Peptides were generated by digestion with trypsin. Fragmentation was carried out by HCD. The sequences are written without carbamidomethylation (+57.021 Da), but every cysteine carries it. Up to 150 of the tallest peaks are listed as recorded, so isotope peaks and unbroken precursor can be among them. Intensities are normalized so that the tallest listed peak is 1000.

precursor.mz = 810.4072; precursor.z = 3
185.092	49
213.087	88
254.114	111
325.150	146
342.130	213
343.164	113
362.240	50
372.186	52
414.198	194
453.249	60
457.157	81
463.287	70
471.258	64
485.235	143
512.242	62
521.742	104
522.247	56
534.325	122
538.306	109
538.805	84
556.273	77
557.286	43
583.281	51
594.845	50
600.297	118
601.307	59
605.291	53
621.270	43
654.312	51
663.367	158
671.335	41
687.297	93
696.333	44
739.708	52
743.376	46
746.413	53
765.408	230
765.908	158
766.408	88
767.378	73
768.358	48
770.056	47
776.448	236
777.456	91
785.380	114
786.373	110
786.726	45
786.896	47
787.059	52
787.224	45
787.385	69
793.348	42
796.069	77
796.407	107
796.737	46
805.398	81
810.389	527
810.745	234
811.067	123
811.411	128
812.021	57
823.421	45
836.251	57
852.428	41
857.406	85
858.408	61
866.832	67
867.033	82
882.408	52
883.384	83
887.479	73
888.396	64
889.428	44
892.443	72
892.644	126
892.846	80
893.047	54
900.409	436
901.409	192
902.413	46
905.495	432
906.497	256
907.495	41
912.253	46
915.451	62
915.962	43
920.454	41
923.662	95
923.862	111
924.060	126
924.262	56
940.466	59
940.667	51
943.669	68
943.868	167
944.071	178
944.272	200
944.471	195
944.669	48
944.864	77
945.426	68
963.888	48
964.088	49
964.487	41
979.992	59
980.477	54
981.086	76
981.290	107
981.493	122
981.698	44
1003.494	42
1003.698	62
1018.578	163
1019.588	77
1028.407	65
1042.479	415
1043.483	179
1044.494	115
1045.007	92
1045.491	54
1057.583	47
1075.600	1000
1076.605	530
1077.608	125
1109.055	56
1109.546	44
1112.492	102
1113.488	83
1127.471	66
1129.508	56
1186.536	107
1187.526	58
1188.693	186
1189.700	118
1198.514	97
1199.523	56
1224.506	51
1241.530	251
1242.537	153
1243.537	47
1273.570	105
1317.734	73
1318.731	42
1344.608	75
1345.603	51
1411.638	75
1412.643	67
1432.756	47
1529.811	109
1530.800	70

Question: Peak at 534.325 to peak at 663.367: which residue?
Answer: Observed difference: 129.042. Matching residue: glutamate (E). Residue mass: 129.043.

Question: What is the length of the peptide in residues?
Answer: 22 amino acid residues.

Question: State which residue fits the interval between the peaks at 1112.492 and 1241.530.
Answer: The interval measures 129.038 and matches glutamate (E), residue mass 129.043.

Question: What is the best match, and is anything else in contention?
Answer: (+43.01)-AVKEEGQDPDEIGIELEATSKK [99%]

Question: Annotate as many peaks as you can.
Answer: y3 = 362.240, y4 = 463.287, y5 = 534.325, y6 = 663.367, y7 = 776.448, y8 = 905.495, y8++ = 453.249, y9 = 1018.578, y10 = 1075.600, y10++ = 538.306, y11 = 1188.693, y11++ = 594.845, y12 = 1317.734, y13 = 1432.756, y14 = 1529.811, y14++ = 765.408, y17++ = 915.451, y18++ = 979.992, b4 = 471.258, b5 = 600.297, b7 = 785.380, b8 = 900.409, b10 = 1112.492, b11 = 1241.530, b11++ = 621.270, b13 = 1411.638, y8-H2O = 887.479, y10-H2O = 1057.583, b5-NH3 = 583.281, b7-H2O = 767.378, b7-NH3 = 768.358, b8-H2O = 882.408, b8-NH3 = 883.384, b11-NH3 = 1224.506, int DP-CO = 185.092, int DP = 213.087, int PDE = 342.130, int DPDE = 457.157, y10++ iso1 = 538.805, y14++ iso1 = 765.908, y14++ iso2 = 766.408, y7 iso1 = 777.456, b8 iso1 = 901.409, b8 iso2 = 902.413, y8 iso1 = 906.497, y8 iso2 = 907.495, y9 iso1 = 1019.588, y10 iso1 = 1076.605, y10 iso2 = 1077.608, b10 iso1 = 1113.488, y11 iso1 = 1189.700, b11 iso1 = 1242.537, b11 iso2 = 1243.537, y12 iso1 = 1318.731, b13 iso1 = 1412.643

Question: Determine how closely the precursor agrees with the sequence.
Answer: Using the theoretical m/z of 810.4063, one obtains an error of +1.2 ppm.

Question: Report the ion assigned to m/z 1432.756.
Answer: The ion observed at m/z 1432.756 is y13. It represents the last 13 residues (DEIGIELEATSKK), charge 1+.

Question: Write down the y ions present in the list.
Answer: y3, y4, y5, y6, y7, y8, y9, y10, y11, y12, y13, y14, y17 and y18.

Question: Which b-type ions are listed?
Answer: b4, b5, b7, b8, b10, b11 and b13.